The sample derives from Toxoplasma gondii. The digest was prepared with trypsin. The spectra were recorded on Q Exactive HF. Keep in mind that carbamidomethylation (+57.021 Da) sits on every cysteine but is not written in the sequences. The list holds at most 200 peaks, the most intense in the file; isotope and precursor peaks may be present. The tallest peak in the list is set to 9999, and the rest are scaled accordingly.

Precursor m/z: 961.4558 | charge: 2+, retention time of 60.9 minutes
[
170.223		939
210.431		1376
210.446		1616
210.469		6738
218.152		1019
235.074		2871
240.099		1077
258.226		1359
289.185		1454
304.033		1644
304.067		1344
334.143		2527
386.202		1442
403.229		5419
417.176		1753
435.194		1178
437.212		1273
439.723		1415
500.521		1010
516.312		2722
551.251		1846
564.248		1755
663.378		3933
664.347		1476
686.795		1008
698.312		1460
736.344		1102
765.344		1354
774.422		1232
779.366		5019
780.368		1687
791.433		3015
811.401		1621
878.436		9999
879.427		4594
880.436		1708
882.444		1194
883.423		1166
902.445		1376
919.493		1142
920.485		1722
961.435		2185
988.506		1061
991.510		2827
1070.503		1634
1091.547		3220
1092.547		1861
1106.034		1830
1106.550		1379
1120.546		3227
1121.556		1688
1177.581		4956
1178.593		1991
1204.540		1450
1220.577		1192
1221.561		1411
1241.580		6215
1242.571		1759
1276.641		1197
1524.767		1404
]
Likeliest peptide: M(ox)SVTFVGNSTAIQEM(ox)FK
Certainty: firm, 99%
Could also be: none found
Chemical formula: C83H132N20O28S2; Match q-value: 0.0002; Protein match: Tubulin beta chain (P10878); Species: Toxoplasma gondii; Order not shown by the fragments: M1-S2, F5-V6, G7-N8, S9-T10, Q13-K17
Fragment matches:
ion	m/z
b2+	235.074
b3+	334.143
b4-H2O+	417.176
b4+	435.194
b5-H2O+	564.248
y5+	698.312
y6+	811.401
y16-NH3++	879.427
y7+	882.444
y8-CH4SO+	919.493
y9+	1070.503
y11-CH4SO+	1177.581
y11-CH4SO+ iso1	1178.593
y11+	1241.580
y14-CH4SO+	1524.767